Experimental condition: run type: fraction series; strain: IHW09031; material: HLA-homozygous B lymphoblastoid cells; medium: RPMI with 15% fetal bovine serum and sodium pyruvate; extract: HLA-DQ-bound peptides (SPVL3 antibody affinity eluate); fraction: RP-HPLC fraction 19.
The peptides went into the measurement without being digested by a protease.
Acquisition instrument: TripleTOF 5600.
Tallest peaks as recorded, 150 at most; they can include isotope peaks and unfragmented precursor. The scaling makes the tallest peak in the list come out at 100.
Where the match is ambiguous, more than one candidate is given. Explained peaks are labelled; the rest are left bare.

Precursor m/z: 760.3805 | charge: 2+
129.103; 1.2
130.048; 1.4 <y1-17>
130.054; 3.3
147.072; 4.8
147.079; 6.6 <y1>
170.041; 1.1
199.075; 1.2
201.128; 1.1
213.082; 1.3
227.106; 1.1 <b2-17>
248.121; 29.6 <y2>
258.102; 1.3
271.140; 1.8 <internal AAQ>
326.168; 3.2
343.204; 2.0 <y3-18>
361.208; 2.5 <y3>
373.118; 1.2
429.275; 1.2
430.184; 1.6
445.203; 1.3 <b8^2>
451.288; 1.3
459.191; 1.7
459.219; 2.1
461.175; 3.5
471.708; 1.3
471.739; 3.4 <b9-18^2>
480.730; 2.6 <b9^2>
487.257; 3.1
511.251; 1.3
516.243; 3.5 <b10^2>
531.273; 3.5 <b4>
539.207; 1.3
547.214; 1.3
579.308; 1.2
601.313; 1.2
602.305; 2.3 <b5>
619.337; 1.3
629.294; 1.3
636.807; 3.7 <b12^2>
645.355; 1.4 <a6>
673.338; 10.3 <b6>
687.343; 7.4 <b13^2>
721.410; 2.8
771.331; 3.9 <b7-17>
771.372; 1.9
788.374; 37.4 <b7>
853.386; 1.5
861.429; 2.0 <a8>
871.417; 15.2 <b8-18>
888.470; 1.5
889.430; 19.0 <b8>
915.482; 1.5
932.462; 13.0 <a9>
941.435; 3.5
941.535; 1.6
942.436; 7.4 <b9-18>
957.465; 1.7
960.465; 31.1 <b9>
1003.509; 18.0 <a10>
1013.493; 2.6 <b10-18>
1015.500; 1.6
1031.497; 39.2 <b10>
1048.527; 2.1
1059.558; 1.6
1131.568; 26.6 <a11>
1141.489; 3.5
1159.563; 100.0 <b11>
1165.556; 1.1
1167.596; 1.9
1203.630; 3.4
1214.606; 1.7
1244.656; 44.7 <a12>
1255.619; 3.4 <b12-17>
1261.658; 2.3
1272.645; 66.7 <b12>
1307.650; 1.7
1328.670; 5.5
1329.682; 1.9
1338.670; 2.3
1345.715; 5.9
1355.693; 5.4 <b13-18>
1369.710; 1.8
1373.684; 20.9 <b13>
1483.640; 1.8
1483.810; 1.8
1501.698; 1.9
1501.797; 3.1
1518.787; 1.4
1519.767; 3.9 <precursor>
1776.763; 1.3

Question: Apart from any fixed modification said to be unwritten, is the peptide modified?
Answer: No, none to report.

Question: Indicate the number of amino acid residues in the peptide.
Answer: Length: 14 residues.

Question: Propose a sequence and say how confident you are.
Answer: RSWTAADTAAQITQ
Confidence: almost certain, 99%

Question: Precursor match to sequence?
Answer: A theoretical m/z of 760.3786 puts the error at +2.5 ppm.

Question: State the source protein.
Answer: HLA class I histocompatibility antigen, B alpha chain (HLA-B, P01889), residues 155 to 168; the same sequence is also encoded elsewhere (other genes: 1).

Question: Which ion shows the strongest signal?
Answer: The peak at m/z 1159.563 is assigned to b11, which represents the first 11 residues (RSWTAADTAAQ), charge 1+.

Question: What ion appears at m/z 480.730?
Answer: m/z 480.730 is b9^2: the first 9 residues (RSWTAADTA), charge 2+.